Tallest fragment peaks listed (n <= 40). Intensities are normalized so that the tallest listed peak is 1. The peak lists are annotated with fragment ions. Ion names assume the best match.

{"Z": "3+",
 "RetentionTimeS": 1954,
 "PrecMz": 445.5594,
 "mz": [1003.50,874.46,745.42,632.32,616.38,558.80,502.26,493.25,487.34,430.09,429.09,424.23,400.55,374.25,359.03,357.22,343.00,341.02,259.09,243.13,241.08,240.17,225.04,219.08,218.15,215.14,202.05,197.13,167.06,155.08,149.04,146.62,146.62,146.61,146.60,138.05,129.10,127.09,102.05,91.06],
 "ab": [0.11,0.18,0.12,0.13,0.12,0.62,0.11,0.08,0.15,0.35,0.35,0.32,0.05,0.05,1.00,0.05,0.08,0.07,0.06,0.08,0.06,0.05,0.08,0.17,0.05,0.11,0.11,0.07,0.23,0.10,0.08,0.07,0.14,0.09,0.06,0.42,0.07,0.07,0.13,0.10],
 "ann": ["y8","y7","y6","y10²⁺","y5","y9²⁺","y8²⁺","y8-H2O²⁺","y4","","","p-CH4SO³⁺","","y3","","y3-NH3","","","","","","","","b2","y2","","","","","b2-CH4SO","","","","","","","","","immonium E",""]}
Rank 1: AM[Oxidation]LEEEELRKA
Confidence in the match: 0.99
Alternatives: n/a
Error: +1.2 ppm
Cleavages seen: 9 of 10
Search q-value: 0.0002
Source protein: ADP-ribosylation factor-like protein 1 (ARL1, P40616)
Position in protein: 109-119
Protein's organism: Homo sapiens
Precursor neutral mass: 1333.656 Da
Order taken from the database: K10-A11

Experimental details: The material is from Homo sapiens. Conditions of this sample: run type: fraction series; strain: SK-N-MC expressing HLA-A*02:01; material: cells; health: Ewing sarcoma; treatment: interferon gamma; dose: 100 IU/mL; time: 24 h; extract: HLA class I peptides (bb7.2 immunoprecipitation); fraction: 6. These are peptides measured without any protease digest. Acquisition details: instrument Orbitrap Fusion, fragmentation HCD.